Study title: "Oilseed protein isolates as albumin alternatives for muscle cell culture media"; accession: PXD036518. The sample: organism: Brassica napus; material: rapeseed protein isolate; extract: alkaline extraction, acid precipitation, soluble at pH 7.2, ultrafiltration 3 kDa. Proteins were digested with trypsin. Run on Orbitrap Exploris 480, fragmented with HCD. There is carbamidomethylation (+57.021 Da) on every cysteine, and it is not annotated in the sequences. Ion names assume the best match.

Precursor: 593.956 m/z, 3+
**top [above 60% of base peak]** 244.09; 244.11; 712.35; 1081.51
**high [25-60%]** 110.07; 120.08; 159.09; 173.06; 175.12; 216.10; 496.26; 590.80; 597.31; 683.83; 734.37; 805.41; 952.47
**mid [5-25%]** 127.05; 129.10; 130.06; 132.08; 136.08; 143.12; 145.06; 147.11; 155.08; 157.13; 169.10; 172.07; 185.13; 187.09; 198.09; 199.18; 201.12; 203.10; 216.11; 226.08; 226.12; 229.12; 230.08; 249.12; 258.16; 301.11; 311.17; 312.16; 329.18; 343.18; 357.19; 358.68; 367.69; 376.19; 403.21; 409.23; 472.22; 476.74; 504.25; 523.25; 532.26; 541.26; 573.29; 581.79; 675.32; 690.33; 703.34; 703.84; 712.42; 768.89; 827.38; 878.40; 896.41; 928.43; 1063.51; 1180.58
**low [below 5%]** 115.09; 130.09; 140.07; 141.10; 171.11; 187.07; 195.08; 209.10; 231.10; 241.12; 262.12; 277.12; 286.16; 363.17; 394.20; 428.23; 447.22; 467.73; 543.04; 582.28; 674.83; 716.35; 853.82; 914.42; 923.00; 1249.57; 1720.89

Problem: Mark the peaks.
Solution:
mz,ion
175.12,y1 +R
409.23,y3 +PH
496.26,y4 +S
597.31,y5 +T
734.37,y6 +H
367.69,y6(2+)
805.41,y7 +A
403.21,y7(2+)
952.47,y8 +F
476.74,y8(2+)
1081.51,y9 +E
541.26,y9(2+)
1180.58,y10 +V
590.80,y10(2+)
683.83,y11(2+) +W
712.35,y12(2+) +G
768.89,y13(2+) +L
173.06,b2 +GD
244.09,b3 +A
716.35,y6-H2O
358.68,y6-H2O(2+)
394.20,y7-H2O(2+)
467.73,y8-H2O(2+)
1063.51,y9-H2O
532.26,y9-H2O(2+)
581.79,y10-H2O(2+)
582.28,y10-NH3(2+)
674.83,y11-H2O(2+)
675.32,y11-NH3(2+)
703.34,y12-H2O(2+)
226.08,b3-H2O
145.06,a2
216.10,a3
143.12,internal LG-CO
157.13,internal AL-CO
171.11,internal LG
185.13,internal AL
187.07,internal DA
201.12,internal VE-CO
209.10,internal AH
216.11,internal GW-CO
229.12,internal VE
244.11,internal GW
249.12,internal EF-CO
258.16,internal WV-CO
277.12,internal EF
286.16,internal WV
343.18,internal GWV
357.19,internal LGW
376.19,internal VEF
428.23,internal ALGW
447.22,internal VEFA
472.22,internal GWVE
110.07,Imm-H
120.08,Imm-F
159.09,Imm-W
703.84,y12-H2O(2+) iso1

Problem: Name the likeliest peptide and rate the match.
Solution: {"GDALGWVEFAHTSPHR": 0.99}

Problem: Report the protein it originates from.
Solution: F-box domain-containing protein (HID58_062382, A0ABQ8A1A1, Brassica napus), residues 80 to 95 (shared; other genes: 3).

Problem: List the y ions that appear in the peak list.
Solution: y1, y3, y4, y5, y6, y7, y8, y9, y10, y11, y12 and y13.